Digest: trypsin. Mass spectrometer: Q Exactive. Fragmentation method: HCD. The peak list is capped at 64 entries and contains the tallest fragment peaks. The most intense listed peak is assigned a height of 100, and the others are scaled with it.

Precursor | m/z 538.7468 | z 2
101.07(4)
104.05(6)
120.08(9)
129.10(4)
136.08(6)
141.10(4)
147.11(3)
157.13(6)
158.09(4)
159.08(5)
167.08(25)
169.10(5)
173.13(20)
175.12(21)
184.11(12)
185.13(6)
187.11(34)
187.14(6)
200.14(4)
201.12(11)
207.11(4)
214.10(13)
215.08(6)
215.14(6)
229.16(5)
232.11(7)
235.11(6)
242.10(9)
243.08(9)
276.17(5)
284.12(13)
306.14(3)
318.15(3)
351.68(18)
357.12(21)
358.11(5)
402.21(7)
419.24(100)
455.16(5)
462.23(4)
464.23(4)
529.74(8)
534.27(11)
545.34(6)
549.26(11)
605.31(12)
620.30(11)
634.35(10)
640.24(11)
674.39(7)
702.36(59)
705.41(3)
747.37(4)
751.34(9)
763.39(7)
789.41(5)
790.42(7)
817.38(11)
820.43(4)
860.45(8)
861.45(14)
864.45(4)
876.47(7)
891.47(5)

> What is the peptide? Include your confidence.
QMDPADPFR, 99%

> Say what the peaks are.
y_1 175.12; y_3 419.24; y_4 534.27; y_5 605.31; y_6 702.36; y_6++ 351.68; y_7 817.38; y_1-NH3 158.09; y_3-NH3 402.21; b_2-H2O 242.10; b_2-NH3 243.08; b_3-H2O 357.12; b_3-NH3 358.11; b_4-NH3 455.16; b_6-H2O 640.24; a_1 101.07; a_2 232.11; precursor-H2O++ 529.74; internal PA-CO 141.10; internal PA 169.10; internal DPA 284.12; imm(M) 104.05; imm(F) 120.08